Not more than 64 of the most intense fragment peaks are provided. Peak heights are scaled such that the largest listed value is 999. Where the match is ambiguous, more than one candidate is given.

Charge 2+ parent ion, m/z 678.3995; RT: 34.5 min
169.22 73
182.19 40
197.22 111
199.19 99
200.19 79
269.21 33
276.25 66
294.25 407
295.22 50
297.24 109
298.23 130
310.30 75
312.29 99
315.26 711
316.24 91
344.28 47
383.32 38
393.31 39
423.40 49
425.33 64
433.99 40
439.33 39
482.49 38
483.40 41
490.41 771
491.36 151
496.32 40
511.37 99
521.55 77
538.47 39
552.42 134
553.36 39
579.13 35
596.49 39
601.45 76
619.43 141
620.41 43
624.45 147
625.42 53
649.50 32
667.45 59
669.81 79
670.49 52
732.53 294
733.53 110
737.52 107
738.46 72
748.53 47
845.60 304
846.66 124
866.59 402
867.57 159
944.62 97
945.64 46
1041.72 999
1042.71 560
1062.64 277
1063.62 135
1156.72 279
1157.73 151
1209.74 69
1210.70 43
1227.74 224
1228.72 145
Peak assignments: 1041.72 y9, 490.41 y4, 315.26 b3, 1042.71 y9 isotope, 294.25 y2, 866.59 b8, 845.60 y7, 732.53 y6, 1156.72 y10, 1062.64 b10, 1227.74 y11, 867.57 b8 isotope, 491.36 y4 isotope, 1157.73 y10 isotope, 624.45 b6, 1228.72 y11 isotope, 619.43 y5, 1063.62 b10 isotope, 298.23 b3-NH3, 846.66 y7 isotope, 733.53 y6 isotope, 297.24 b3-H2O, 737.52 b7, 511.37 b5, 944.62 y8, 200.19 b2, 521.55 y9²⁺, 601.45 y5-H2O, 276.25 y2-H2O, 625.42 b6 isotope, 423.40 y7²⁺, 620.41 y5 isotope, 483.40 a5, 182.19 b2-H2O, 393.31 y3, 579.13 y10²⁺
Proposed sequence: KADPVILEPVFK
Conf.: 0.99
Modified residues: none
Formula: C65H106N14O17
Calculated mass: 1354.7860 Da
Error: -1.2 ppm
Intensity explained: 82%
Bond coverage: 10 of 11
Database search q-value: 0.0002
Stretches of unproven order: F11-K12

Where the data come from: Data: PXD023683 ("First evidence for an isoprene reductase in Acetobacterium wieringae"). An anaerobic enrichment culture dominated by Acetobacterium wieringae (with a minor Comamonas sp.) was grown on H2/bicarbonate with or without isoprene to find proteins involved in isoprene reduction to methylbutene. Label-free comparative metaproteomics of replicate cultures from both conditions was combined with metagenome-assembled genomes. Sample conditions: organism: enrichment culture (Acetobacterium wieringae and Comamonas sp.); material: cells; medium: H2/bicarbonate minimal medium; treatment: no isoprene; time: 10 days. Proteolysis: trypsin. Acquired on Orbitrap Fusion Lumos with HCD. Fragments were measured at unit resolution, so match them within 0.5 m/z.